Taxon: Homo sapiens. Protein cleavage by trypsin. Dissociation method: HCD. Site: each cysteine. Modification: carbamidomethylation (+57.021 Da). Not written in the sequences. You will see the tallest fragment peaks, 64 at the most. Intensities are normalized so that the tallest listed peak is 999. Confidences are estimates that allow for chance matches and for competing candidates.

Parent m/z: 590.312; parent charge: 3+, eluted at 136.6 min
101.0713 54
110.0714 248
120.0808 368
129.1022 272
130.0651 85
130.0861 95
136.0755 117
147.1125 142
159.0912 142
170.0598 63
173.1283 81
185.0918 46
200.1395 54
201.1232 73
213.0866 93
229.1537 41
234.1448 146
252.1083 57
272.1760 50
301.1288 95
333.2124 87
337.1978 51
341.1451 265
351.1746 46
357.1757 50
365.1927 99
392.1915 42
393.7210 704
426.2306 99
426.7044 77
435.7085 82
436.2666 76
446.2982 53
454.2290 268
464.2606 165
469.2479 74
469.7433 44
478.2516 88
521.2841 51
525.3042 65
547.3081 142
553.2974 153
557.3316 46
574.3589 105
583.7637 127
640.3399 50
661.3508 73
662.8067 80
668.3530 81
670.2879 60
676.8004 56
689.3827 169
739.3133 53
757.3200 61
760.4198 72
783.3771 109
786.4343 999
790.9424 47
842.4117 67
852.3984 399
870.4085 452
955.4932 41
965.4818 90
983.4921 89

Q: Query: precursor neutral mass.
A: 1767.914 Da, i.e. (m/z − 1.00728) × 3.

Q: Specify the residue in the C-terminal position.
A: K, that is, lysine.

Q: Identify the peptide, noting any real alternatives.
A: LGGHVGFDSLPDQLVSK (0.99)

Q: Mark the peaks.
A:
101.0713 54 immonium Q
110.0714 248 immonium H
120.0808 368 immonium F
129.1022 272 y1-H2O
130.0651 85 unknown
130.0861 95 y1-NH3
136.0755 117 unknown
147.1125 142 y1
159.0912 142 unknown
170.0598 63 unknown
173.1283 81 internal-SL-CO
185.0918 46 internal-PD-CO
200.1395 54 a3
201.1232 73 internal-SL
213.0866 93 internal-PD
229.1537 41 unknown
234.1448 146 y2
252.1083 57 internal-GGH
272.1760 50 unknown
301.1288 95 unknown
333.2124 87 y3
337.1978 51 a4
341.1451 265 internal-PDQ
351.1746 46 internal-GGHV
357.1757 50 internal-DQL
365.1927 99 b4
392.1915 42 b8(2+)
393.7210 704 y7(2+)
426.2306 99 unknown
426.7044 77 b9-H2O(2+)
435.7085 82 b9(2+)
436.2666 76 a5
446.2982 53 y4
454.2290 268 internal-LPDQ
464.2606 165 b5
469.2479 74 unknown
469.7433 44 unknown
478.2516 88 unknown
521.2841 51 b6
525.3042 65 unknown
547.3081 142 unknown
553.2974 153 internal-PDQLV
557.3316 46 y5-NH3
574.3589 105 y5
583.7637 127 unknown
640.3399 50 unknown
661.3508 73 unknown
662.8067 80 unknown
668.3530 81 b7
670.2879 60 unknown
676.8004 56 unknown
689.3827 169 y6
739.3133 53 unknown
757.3200 61 unknown
760.4198 72 unknown
783.3771 109 b8
786.4343 999 y7
790.9424 47 unknown
842.4117 67 a9
852.3984 399 b9-H2O
870.4085 452 b9
955.4932 41 a10
965.4818 90 b10-H2O
983.4921 89 b10

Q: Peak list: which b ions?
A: b4, b5, b6, b7, b8, b9 and b10.